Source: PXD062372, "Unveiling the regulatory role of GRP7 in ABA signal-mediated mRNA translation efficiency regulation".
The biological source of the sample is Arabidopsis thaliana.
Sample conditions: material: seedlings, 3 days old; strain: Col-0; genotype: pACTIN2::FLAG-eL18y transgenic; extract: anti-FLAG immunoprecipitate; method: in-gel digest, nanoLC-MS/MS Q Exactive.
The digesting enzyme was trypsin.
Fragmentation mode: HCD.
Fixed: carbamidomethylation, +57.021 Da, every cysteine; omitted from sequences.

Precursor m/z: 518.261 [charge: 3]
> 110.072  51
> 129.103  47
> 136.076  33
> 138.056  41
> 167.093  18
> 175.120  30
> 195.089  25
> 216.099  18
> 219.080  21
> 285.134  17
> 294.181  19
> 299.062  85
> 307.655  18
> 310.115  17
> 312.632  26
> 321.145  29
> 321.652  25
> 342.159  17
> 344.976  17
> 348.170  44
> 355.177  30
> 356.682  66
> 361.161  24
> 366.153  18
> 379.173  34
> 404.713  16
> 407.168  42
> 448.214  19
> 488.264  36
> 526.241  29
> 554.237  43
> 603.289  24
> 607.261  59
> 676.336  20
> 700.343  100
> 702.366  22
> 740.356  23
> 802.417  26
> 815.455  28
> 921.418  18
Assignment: M[+15.9949]KHNNVIPN[+0.9840]GHFK
Conf.: 0.98
Molecular formula: C68H105N21O19S | Monoisotopic mass: 1551.7616 Da | Share of listed intensity explained: 39% | Backbone bonds with an ion: 6 of 12 | Measured neutral mass: 1551.761 Da | Order not shown by the fragments: M1-N5, G10-H11, F12-K13
Fragment annotation: y6 (700.343), H immonium (110.072), y1-H2O (129.103), PN[+0.9840]GHF internal (554.237), PN[+0.9840]GH internal (407.168), y4 (488.264), b5++ (321.145), b5-NH3++ (312.632), y5 (603.289), b6 (740.356), y2 (294.181), HNN internal (366.153), y6-NH3++ (342.159), N[+0.9840]GH internal (310.115)